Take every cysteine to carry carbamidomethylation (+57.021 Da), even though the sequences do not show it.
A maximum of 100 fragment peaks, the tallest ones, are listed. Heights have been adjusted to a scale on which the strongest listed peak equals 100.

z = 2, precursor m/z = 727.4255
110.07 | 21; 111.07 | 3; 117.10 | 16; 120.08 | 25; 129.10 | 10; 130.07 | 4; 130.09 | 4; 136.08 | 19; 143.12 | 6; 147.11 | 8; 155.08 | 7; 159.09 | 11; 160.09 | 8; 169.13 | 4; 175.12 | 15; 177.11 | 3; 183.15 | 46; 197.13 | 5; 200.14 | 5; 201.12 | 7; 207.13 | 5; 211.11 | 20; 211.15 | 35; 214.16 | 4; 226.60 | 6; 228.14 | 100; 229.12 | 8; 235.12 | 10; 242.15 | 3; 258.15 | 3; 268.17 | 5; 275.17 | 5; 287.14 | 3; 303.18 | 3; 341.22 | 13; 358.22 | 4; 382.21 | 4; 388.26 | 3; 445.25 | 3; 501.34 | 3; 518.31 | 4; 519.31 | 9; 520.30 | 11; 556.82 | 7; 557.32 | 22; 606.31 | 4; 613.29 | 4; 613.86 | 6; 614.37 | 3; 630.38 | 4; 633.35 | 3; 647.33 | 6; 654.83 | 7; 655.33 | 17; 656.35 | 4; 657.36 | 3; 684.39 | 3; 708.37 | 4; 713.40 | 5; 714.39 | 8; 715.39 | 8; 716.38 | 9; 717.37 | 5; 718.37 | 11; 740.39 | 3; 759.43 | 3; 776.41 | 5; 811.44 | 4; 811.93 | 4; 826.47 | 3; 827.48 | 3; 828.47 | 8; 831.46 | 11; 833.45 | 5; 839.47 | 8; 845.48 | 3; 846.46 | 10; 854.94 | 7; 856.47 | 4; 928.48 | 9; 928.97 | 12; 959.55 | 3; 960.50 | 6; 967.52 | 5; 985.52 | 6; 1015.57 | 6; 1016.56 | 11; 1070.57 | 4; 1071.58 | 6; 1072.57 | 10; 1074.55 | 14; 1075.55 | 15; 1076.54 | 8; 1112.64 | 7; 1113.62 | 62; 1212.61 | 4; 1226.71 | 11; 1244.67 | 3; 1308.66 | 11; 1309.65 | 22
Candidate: VQLPGLSQ(deam)ELLQK
Assignment confidence: confident, 98%
Other possibilities: none in contention
Chemical formula: C65H112N16O21; Precursor error: +12.1 ppm; Backbone bonds with an ion: 11 of 12; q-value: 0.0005; Neutral mass: 1452.836 Da
What each peak is: y1-H2O+ (129.10), y1-NH3+ (130.09), y1+ (147.11), a2+ (200.14), b2-NH3+ (211.11), b2+ (228.14), y2-NH3+ (258.15), internal LPG (268.17), y2+ (275.17), b3+ (341.22), y3+ (388.26), y4+ (501.34), y10++ (557.32), y11++ (613.86), y5+ (630.38), y6+ (759.43), y7+ (846.46), y8+ (959.55), y9+ (1016.56), y10+ (1113.62), y11+ (1226.71)

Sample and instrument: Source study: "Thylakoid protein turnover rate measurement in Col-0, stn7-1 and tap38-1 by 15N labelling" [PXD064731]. Organism(s): Arabidopsis thaliana. Thylakoid proteins reduced (TCEP), alkylated (iodoacetamide), trypsin in-solution digest, C18 desalting; nano-LC (Ultimate 3000, PepMap C18) on Orbitrap Exploris 240 with a long acetonitrile gradient; 15N metabolic labelling for turnover. Sample details: strain: Col-0; genotype: wild type; treatment: 15N metabolic labelling. Proteolysis was carried out with trypsin. Spectra were acquired by HCD fragmentation; the instrument was Orbitrap Exploris 240.